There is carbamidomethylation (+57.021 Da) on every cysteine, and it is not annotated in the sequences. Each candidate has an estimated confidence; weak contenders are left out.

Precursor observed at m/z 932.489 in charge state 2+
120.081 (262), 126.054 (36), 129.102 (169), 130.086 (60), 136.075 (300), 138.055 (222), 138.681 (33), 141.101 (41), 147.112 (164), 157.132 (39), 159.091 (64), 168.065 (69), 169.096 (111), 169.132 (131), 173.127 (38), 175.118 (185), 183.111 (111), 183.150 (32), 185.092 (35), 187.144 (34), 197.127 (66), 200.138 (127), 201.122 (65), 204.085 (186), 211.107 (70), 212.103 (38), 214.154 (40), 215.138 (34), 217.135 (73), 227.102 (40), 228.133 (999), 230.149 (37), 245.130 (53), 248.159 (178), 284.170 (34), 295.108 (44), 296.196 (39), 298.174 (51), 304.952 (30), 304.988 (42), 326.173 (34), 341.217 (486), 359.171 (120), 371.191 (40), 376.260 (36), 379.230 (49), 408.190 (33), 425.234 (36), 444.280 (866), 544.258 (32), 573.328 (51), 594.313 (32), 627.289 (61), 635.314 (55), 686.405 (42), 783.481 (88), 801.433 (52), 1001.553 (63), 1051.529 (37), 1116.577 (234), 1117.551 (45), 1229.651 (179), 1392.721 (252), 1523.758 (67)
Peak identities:
129.102: y1-H2O
130.086: y1-NH3
136.075: immonium Y
147.112: y1
169.132: internal-PV-CO
173.127: internal-SI-CO
183.111: internal-SI-H2O
197.127: internal-PV
200.138: a2
201.122: internal-SI
211.107: b2-NH3
217.135: internal-LM-CO
227.102: internal-EP
228.133: b2
230.149: y2-H2O
245.130: internal-LM
248.159: y2
295.108: internal-MY
298.174: internal-PVT
341.217: b3
359.171: internal-NLM
444.280: y4
573.328: y5
635.314: b5
686.405: y6
801.433: y7
1001.553: y9
1116.577: y10
1229.651: y11
1392.721: y12
1523.758: y13
Putative peptide: LNLMYIDSIDLEPVTK
Reliability: 0.99
Other contenders: n/a
Calculated monoisotopic mass: 1862.9700 Da
Explained intensity: 71%
Bonds covered: 12 of 15
Species: Mus musculus
Residues the ladder does not order: L1-N2, S8-I9, P13-V14

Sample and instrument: Sample from Mus musculus. The protease used was trypsin. Instrument used: Q Exactive HF. Fragmentation used: HCD.